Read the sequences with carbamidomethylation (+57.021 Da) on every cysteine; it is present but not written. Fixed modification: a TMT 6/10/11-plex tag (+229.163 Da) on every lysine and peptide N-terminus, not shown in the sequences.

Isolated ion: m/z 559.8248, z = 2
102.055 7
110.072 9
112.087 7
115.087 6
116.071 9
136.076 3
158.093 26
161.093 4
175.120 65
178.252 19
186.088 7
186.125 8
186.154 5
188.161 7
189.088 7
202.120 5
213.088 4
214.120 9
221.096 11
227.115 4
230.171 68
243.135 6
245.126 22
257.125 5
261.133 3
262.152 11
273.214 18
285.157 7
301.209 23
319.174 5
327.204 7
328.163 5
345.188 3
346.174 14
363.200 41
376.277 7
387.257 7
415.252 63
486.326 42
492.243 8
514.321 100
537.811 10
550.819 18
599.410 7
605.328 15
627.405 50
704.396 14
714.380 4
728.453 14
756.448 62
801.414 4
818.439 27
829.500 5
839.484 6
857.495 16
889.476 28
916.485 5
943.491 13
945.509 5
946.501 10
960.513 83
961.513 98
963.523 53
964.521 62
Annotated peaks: 102.06 is Imm-E, 112.09 is Imm-R-NH3, 158.09 is y(1)-NH3, 161.09 is internal TS-CO, 175.12 is y(1), 186.13 is internal NV-CO, 189.09 is internal TS, 214.12 is internal NV, 230.17 is cleaved tag, 243.14 is internal LE, 245.13 is y(2)-NH3, 262.15 is y(2), 273.21 is a(1), 301.21 is b(1), 327.20 is internal NVL, 345.19 is y(3)-H2O, 346.17 is y(3)-NH3, 363.20 is y(3), 387.26 is a(2), 415.25 is b(2), 486.33 is a(3), 492.24 is y(4), 514.32 is b(3), 550.82 is prec-H2O^2, 599.41 is a(4), 605.33 is y(5), 627.41 is b(4), 704.40 is y(6), 728.45 is a(5), 756.45 is b(5), 801.41 is y(7)-NH3, 818.44 is y(7), 829.50 is a(6), 839.48 is b(6)-H2O, 857.50 is b(6)
Proposed peptide: ANVLETSR
Estimated confidence: very high
Formula: C44[13C]4H84N13[15N]O16 | Calculated monoisotopic mass: 1117.6294 Da | Precursor mass error: +5.0 ppm | Cleavages seen: 7 of 7 | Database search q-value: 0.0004 | Source protein: 3-isopropylmalate dehydrogenase (leuB, Q24XT2) | Protein positions: 189-196 | Observed mass: 1117.635 Da | Stretches of unproven order: none

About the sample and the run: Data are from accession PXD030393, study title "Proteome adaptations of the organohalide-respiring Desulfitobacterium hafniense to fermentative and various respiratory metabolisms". The sample derives from Desulfitobacterium hafniense DCB-2. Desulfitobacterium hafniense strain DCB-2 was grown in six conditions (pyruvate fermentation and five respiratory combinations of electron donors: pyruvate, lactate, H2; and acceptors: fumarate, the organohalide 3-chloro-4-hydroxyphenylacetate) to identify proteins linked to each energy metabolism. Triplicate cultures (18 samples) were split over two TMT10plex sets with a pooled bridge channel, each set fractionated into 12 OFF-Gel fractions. Digestion of the proteins employed trypsin. Recorded with HCD fragmentation (instrument: Orbitrap Fusion Lumos).